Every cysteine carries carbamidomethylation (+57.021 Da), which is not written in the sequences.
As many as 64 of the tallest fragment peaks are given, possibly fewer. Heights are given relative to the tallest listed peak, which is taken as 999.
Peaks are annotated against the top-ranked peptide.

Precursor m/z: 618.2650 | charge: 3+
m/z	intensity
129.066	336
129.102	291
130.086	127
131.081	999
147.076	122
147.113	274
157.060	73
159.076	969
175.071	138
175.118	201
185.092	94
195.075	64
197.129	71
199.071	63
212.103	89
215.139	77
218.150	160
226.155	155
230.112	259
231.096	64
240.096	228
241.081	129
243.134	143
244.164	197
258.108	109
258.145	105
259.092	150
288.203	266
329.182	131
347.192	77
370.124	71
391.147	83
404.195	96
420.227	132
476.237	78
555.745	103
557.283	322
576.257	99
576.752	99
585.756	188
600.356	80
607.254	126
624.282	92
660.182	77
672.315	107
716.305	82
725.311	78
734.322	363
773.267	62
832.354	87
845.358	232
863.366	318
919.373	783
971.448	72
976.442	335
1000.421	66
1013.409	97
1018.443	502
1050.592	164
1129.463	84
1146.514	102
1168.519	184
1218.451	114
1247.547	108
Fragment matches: [(131.081, "a2"), (159.076, "b2"), (919.373, "y7"), (1018.443, "y8"), (557.283, "y4"), (129.102, "y1-H2O"), (147.113, "y1"), (230.112, "b3"), (175.071, "internal-SS"), (420.227, "y3"), (329.182, "internal-TQV"), (130.086, "y1-NH3"), (147.076, "internal-SS-CO"), (1247.547, "y10"), (672.315, "y5"), (1146.514, "y9"), (624.282, "y10(2+)"), (212.103, "b3-H2O"), (832.354, "y6"), (1129.463, "y9-NH3"), (391.147, "internal-SSDT"), (716.305, "y12-H2O(2+)"), (725.311, "y12(2+)"), (157.060, "internal-SS-H2O"), (1000.421, "y8-H2O")]
Potential peptides:
#1 SAASSSDTQVSCDHCLK: 99%
Modified residues: only the fixed ones
Calculated monoisotopic mass: 1851.7727 Da
Mass error: +0.2 ppm
Explained intensity: 52%
Organism: Rattus norvegicus
Residues whose order the peaks leave open: S1-A2, S6-D7, C15-L16

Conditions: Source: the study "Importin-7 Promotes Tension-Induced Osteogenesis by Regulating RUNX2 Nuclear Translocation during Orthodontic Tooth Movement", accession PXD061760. Sample: Rattus norvegicus. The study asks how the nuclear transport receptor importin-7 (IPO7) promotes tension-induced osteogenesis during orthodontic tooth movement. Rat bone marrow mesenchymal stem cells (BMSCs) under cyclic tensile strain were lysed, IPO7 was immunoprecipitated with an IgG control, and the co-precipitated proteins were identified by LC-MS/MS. Sample details: material: bone marrow mesenchymal stem cells (lysate); pull-down: anti-IPO7 antibody; extract: immunoprecipitate. Enzymatic digestion was performed using trypsin. The experiment used Q Exactive as its mass spectrometer. Processing: isotope clusters collapsed and converted to charge 1; other peaks left as measured.